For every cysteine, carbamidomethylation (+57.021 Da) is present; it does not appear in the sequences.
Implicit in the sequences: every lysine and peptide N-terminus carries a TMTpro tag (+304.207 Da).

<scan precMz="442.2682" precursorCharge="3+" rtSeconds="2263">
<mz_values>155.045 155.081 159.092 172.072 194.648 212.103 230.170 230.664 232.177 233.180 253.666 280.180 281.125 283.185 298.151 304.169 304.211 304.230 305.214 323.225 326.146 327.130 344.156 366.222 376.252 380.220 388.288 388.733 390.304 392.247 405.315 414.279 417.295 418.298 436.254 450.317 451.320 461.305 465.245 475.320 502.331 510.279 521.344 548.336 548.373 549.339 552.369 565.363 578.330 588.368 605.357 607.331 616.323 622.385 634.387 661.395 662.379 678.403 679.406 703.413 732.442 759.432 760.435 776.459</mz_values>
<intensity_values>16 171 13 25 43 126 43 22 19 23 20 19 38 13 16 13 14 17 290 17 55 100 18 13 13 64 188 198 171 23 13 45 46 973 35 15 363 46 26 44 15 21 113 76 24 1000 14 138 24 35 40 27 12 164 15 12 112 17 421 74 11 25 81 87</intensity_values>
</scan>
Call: LMPGGNK
Confidence: firm
Precursor error: -0.2 ppm; Bond coverage: 6 of 6; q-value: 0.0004; From protein: 6-phosphogluconate dehydrogenase, decarboxylating (Pgd, Q9DCD0); Position in protein: 141-147; Observed mass: 1323.783 Da; Peptide ends: one end was not made by the enzyme; Residues the ladder does not order: none
Fragment annotation:
ion	m/z
int(PG)	155.081
int(GN)	172.072
int(PGG)	212.103
y2++	283.185
cleaved tag	305.214
int(PGGN)	326.146
y5-NH3++	380.220
y5++	388.733
a1+	390.304
b1+	418.298
y1+	451.320
a2+	521.344
y2-NH3+	548.336
b2+	549.339
y2+	565.363
y3-NH3+	605.357
y3+	622.385
y4-H2O+	661.395
y4-NH3+	662.379
y4+	679.406
b4+	703.413
a5+	732.442
y5-NH3+	759.432
b5+	760.435
y5+	776.459

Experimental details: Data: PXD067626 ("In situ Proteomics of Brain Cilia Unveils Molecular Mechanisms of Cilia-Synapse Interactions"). Sample source (organism): Mus musculus. The sample: extract: streptavidin-enriched biotinylated proteins; fraction: fraction 9. Protease: trypsin. Tandem mass spectra were obtained by HCD.